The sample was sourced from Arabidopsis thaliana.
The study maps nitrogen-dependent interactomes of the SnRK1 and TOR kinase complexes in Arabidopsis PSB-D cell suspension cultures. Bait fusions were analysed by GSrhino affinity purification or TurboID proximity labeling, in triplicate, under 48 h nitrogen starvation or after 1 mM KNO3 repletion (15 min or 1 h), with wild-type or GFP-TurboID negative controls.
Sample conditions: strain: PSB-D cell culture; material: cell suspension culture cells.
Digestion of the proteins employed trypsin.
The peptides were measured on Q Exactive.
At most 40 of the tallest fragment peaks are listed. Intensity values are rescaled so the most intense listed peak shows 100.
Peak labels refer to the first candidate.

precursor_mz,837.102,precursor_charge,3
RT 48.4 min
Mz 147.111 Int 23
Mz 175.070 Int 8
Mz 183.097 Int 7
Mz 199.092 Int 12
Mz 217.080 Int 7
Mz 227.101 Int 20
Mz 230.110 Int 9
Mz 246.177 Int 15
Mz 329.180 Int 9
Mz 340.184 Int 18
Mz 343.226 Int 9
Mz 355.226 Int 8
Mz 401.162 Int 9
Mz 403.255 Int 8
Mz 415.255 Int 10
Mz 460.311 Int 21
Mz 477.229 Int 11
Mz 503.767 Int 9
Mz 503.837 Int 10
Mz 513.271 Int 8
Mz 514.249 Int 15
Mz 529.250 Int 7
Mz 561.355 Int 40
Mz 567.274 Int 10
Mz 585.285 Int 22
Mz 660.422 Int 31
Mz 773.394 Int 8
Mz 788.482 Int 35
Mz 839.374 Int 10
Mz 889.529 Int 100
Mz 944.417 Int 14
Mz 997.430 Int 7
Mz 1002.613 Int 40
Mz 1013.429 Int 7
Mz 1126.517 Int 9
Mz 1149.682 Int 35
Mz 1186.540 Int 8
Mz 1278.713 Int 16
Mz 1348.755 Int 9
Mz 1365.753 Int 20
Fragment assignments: 147.111 -> y1 +K, 246.177 -> y2 +V, 460.311 -> y4 +TL, 561.355 -> y5 +T, 660.422 -> y6 +V, 788.482 -> y7 +Q, 889.529 -> y8 +T, 1002.613 -> y9 +L, 1149.682 -> y10 +F, 1278.713 -> y11 +E, 1365.753 -> y12 +S, 175.070 -> b2 +SS, 401.162 -> b4 +PE, 514.249 -> b5 +L, 585.285 -> b6 +A, 944.417 -> b9 +TEE, 567.274 -> b6-H2O, 1013.429 -> b10-H2O, 1126.517 -> b11-H2O, 217.080 -> internal ES, 227.101 -> internal PE, 230.110 -> internal TQ, 329.180 -> internal TQV, 340.184 -> internal PEL, 415.255 -> internal VTTL, 477.229 -> internal ISEF
Possible sequences: {"SSPELATEESISEFLTQVTTLVK": "99%"}
Theoretical neutral mass: 2508.2847 Da; Matched intensity: 82%; Cleavages seen: 16 of 22; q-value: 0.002; Neutral mass: 2508.284 Da; Specificity: one end was not made by the enzyme; Residues the ladder does not order: P3-E4, T7-E9, S10-I11, T20-L21